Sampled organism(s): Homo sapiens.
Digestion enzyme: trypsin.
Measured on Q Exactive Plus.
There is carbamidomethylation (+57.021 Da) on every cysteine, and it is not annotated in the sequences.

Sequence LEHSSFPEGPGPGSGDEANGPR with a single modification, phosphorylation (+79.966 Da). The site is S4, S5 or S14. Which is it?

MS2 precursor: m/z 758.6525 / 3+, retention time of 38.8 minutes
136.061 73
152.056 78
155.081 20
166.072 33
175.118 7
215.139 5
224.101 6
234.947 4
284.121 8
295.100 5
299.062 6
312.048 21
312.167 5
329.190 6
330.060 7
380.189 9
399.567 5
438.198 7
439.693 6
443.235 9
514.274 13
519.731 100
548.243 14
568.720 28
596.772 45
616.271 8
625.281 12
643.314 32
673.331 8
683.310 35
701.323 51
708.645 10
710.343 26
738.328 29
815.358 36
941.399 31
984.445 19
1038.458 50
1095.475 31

The position is S14, as in LEHSSFPEGPGPGS[+79.9663]GDEANGPR. Supporting ion data: y11(2+) at 568.720, b6 at 701.323 and b9 at 984.445. Fit: S14, not S5. There is a fit between y11(2+) at 568.720, b6 at 701.323 and b9 at 984.445 and S14, and none between y11(2+) at 568.720, b6 at 701.323 and b9 at 984.445 and S4.

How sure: near certain
Annotation:
- 175.118: y1
- 329.190: y3
- 443.235: y4
- 514.274: y5
- 643.314: y6
- 815.358: y8
- 568.720: y11(2+)
- 380.189: b3
- 701.323: b6
- 984.445: b9
- 312.167: y3-NH3
- 941.399: y10-H3PO4
- 1038.458: y11-H3PO4
- 519.731: y11-H3PO4(2+)
- 1095.475: y12-H3PO4
- 548.243: y12-H3PO4(2+)
- 596.772: y13-H3PO4(2+)
- 625.281: y14-H3PO4(2+)
- 738.328: y16-H3PO4(2+)
- 683.310: b6-H2O
- 215.139: a2
- 673.331: a6
- 155.081: int GP
- 284.121: int PEG
- 438.198: int PEGPG